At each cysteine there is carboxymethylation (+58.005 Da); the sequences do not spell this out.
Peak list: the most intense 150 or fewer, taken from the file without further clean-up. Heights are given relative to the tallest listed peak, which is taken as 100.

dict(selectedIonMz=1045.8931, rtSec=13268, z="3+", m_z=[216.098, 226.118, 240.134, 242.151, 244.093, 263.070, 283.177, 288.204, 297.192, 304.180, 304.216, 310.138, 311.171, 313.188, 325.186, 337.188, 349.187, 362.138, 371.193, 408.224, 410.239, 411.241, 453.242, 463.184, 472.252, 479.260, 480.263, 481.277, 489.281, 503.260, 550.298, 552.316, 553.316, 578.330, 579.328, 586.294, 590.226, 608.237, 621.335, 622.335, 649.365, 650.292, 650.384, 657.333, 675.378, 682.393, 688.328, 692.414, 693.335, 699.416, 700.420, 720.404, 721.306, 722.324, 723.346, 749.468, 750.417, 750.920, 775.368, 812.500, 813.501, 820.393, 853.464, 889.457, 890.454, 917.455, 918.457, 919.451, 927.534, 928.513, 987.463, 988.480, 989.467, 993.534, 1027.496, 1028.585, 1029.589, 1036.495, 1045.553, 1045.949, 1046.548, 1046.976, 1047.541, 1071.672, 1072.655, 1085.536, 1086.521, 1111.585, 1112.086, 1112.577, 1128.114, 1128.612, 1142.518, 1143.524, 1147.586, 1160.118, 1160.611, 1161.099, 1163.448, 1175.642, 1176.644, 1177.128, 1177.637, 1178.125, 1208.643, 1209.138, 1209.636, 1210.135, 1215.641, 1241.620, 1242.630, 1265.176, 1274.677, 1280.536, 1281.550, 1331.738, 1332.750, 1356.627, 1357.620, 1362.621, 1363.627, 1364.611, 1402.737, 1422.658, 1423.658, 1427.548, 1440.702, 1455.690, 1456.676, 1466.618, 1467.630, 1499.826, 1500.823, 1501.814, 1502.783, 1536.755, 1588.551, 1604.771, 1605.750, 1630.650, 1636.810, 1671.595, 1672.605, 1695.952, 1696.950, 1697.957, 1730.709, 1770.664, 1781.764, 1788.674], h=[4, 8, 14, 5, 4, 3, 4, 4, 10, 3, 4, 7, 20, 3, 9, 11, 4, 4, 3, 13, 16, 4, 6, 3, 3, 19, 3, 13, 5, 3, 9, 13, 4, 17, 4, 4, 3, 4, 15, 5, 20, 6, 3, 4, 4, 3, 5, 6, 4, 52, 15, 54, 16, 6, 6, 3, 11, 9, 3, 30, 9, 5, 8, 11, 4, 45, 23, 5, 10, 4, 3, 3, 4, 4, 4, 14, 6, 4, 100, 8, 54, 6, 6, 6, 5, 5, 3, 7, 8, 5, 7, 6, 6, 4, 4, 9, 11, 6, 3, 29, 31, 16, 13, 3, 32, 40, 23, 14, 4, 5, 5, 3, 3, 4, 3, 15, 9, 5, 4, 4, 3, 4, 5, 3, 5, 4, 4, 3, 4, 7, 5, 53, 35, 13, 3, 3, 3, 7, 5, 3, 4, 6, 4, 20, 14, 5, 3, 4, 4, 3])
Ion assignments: 288.204 [y2]; 489.281 [y4]; 699.416 [y6]; 812.500 [y7]; 927.534 [y8]; 1028.585 [y9]; 1175.642 [y10]; 1331.738 [y12]; 1499.826 [y14]; 750.417 [y14^2]; 1695.952 [y16]; 1111.585 [y22^2]; 1160.118 [y23^2]; 1208.643 [y24^2]; 240.134 [b3]; 311.171 [b4]; 408.224 [b5]; 479.260 [b6]; 550.298 [b7]; 621.335 [b8]; 720.404 [b9]; 472.252 [y4-17]; 682.393 [y6-17]; 1128.114 [y23-64^2]; 1176.644 [y24-64^2]; 283.177 [a4]; 692.414 [a9]; 226.118 [internal-PAG]; 242.151 [internal-AAV]; 313.188 [internal-AAAV]; 325.186 [internal-VPAG]; 337.188 [internal-APAP]; 349.187 [internal-PPPG]; 410.239 [internal-PAAAV]; 503.260 [internal-PPPGPG]; 411.241 [internal-PAAAV M+1]; 480.263 [b6 M+1]; 622.335 [b8 M+1]; 700.420 [y6 M+1]; 750.920 [y14^2 M+1]; 813.501 [y7 M+1]; 1029.589 [y9 M+1]; 1112.086 [y22^2 M+1]; 1128.612 [y23-64^2 M+1]; 1160.611 [y23^2 M+1]; 1209.138 [y24^2 M+1]; 1209.636 [y24^2 M+2]; 1210.135 [y24^2 M+3]; 1332.750 [y12 M+1]; 1500.823 [y14 M+1]; 1501.814 [y14 M+2]; 1696.950 [y16 M+1]; 1697.957 [y16 M+2]
Best hit: AAPAPAAAVPPPGPGM(+15.99)APVPAGVFTDIPISNIR
How sure: confident
Elemental formula: C143H227N37O40S | Monoisotopic mass: 3134.6587 Da | Share of listed intensity explained: 52% | Protein match: Acetyltransferase component of pyruvate dehydrogenase complex (DLAT, U3CZZ0) | Position in protein: 397-429 | Protein's organism: Callithrix jacchus | Residues whose order the peaks leave open: A1-P3, P12-A17, P18-V19, P20-A21, G22-V23, P28-I29, S30-N31, I32-R33

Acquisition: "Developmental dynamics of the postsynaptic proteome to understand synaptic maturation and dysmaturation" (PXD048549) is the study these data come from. Species in the dataset: Callithrix jacchus and Mus musculus. Conditions of this sample: health: normal; time: adult; extract: postsynaptic density fraction. Proteins were subjected to digestion with trypsin. MS/MS on Q Exactive HF-X, fragmentation by HCD.